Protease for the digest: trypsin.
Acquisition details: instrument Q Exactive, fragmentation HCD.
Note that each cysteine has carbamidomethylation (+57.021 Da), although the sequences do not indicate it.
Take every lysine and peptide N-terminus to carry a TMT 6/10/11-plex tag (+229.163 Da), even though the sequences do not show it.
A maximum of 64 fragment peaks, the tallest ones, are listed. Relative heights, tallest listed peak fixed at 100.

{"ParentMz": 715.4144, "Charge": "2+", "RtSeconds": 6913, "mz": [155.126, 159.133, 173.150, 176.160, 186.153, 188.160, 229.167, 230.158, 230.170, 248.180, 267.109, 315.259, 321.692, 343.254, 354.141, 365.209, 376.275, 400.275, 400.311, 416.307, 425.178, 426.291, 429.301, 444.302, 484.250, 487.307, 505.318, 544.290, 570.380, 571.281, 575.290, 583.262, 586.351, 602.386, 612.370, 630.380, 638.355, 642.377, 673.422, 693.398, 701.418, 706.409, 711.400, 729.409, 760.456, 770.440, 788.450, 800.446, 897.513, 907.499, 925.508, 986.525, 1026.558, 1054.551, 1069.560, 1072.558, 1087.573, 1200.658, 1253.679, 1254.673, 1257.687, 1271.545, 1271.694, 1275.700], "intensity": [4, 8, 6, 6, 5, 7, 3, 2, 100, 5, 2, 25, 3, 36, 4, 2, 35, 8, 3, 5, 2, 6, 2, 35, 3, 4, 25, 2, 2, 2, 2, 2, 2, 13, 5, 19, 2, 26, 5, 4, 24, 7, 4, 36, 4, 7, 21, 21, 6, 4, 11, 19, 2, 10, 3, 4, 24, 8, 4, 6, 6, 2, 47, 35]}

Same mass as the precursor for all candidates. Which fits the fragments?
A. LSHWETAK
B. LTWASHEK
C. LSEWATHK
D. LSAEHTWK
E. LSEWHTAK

Selected: B, LTWASHEK.

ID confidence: 99%
Matched peaks: 230.170 (whole tag); 729.409 (y4); 343.254 (b1); 376.275 (y1); 444.302 (b2); 642.377 (y3); 505.318 (y2); 315.259 (a1); 1087.573 (y7); 701.418 (b4); 800.446 (y5); 788.450 (b5); 630.380 (b3); 986.525 (y6); 602.386 (a3); 925.508 (b6); 1054.551 (b7); 770.440 (b5-H2O); 706.409 (precursor-H2O(2+)); 426.291 (b2-H2O); 897.513 (a6); 673.422 (a4); 612.370 (b3-H2O); 416.307 (a2); 354.141 (int SHE); 711.400 (y4-H2O); 487.307 (y2-H2O); 907.499 (b6-H2O); 760.456 (a5); 1069.560 (y7-H2O); 267.109 (int HE); 544.290 (y7(2+)); 1026.558 (a7); 365.209 (y4(2+)); 425.178 (int ASHE)